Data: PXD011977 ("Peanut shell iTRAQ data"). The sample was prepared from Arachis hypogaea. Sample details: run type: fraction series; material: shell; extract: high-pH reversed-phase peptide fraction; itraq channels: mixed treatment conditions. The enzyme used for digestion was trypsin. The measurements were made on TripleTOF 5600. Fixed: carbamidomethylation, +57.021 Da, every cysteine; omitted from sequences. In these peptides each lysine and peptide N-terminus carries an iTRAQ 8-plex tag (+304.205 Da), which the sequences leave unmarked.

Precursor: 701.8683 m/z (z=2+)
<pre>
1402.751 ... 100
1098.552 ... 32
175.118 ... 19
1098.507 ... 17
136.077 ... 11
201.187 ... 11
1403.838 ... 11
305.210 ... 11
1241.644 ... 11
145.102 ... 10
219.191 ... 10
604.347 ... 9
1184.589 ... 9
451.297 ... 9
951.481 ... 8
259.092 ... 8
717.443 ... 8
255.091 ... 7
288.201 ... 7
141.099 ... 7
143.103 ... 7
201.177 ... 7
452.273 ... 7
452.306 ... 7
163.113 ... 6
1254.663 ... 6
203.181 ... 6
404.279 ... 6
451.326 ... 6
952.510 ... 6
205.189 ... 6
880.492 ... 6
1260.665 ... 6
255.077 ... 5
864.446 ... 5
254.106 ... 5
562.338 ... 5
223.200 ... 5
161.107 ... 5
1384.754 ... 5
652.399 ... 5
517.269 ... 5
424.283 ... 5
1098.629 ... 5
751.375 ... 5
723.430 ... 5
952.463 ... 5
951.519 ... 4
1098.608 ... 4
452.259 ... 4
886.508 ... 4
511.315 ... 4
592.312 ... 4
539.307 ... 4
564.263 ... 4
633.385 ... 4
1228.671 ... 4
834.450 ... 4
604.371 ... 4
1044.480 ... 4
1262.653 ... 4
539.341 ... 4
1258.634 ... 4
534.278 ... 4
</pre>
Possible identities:
* FSIAYNLDR, 99%
Formula: C57[13C]7H99N16[15N]O18 | Calculated mass: 1401.7559 Da | Share of listed intensity explained: 38%
What each peak is: y1 = 175.118, y4 = 517.269, y6 = 751.375, y7 = 864.446, y8 = 951.481, b1 = 452.273, b2 = 539.307, b3 = 652.399, b4 = 723.430, b5 = 886.508, b8 = 1228.671, a1 = 424.283, a2 = 511.315, parent = 1402.751, imm. Y = 136.077, intact tag = 305.210